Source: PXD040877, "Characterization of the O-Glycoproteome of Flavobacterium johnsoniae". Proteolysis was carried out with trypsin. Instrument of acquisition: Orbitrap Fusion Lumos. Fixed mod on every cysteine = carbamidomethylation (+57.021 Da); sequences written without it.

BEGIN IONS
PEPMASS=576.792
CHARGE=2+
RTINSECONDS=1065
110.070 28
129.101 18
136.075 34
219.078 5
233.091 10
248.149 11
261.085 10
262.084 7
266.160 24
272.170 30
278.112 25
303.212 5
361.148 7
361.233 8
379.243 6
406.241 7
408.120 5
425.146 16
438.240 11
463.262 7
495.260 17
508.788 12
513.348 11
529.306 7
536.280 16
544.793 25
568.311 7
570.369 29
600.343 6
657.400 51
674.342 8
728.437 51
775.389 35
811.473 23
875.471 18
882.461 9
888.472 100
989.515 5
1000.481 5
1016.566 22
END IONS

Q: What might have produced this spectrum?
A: YNM[+15.9949]ASGPIRK 99%

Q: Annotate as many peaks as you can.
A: y(1)-H2O = 129.101; imm Y = 136.075; b(2)-NH3 = 261.085; b(2) = 278.112; y(2) = 303.212; b(3)-CH4SO = 361.148; y(8)-CH4SO++ = 406.241; b(3)-NH3 = 408.120; b(3) = 425.146; y(8)++ = 438.240; y(9)-CH4SO++ = 463.262; y(9)++ = 495.260; y(4) = 513.348; precursor-CH4SO++ = 544.793; y(5) = 570.369; y(6) = 657.400; y(7) = 728.437; y(8)-CH4SO = 811.473; y(8) = 875.471; y(9) = 989.515
Another precursor seems to contribute: HKLTVSSEPR (2+, m/z 577.32): b(2) = 266.160; y(2) = 272.170; b(3) = 379.243; y(6) = 674.342; y(7) = 775.389; b(8) = 882.461; y(8) = 888.472; y(9) = 1016.566